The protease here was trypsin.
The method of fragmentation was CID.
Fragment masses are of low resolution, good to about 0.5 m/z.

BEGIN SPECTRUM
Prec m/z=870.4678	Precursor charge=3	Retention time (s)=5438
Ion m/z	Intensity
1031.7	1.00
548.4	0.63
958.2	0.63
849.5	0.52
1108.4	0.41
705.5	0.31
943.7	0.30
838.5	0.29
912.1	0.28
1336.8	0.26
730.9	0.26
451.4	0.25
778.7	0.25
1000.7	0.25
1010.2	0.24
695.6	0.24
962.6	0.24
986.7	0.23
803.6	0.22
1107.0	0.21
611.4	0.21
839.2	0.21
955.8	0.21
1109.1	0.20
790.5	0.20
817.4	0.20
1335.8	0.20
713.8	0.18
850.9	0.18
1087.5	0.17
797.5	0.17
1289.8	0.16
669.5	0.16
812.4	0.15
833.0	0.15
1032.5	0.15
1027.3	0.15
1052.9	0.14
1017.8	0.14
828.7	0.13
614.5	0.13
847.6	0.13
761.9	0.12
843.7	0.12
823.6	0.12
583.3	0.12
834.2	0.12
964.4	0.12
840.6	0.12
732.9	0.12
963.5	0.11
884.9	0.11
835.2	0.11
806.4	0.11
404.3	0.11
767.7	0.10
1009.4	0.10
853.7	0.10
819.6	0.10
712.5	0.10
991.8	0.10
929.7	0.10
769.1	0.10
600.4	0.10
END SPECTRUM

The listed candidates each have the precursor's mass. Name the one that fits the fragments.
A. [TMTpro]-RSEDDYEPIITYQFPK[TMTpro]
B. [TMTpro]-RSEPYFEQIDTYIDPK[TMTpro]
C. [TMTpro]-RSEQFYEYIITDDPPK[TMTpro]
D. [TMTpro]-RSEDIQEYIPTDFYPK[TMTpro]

Best fit: A

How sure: very high, 99%
Peak identities: y(1) +K[TMTpro] = 451.4, y(3) +FP = 695.6, y(4) +Q = 823.6, y(5) +Y = 986.7, b(7)^2 = 600.4, b(9)^2 +PI = 705.5, b(11)^2 +IT = 812.4, b(13)^2 +YQ = 958.2, b(11)-H2O^2 = 803.6, y(2) or b(2) = 548.4, y(14)^2 or b(14)^2 = 1031.7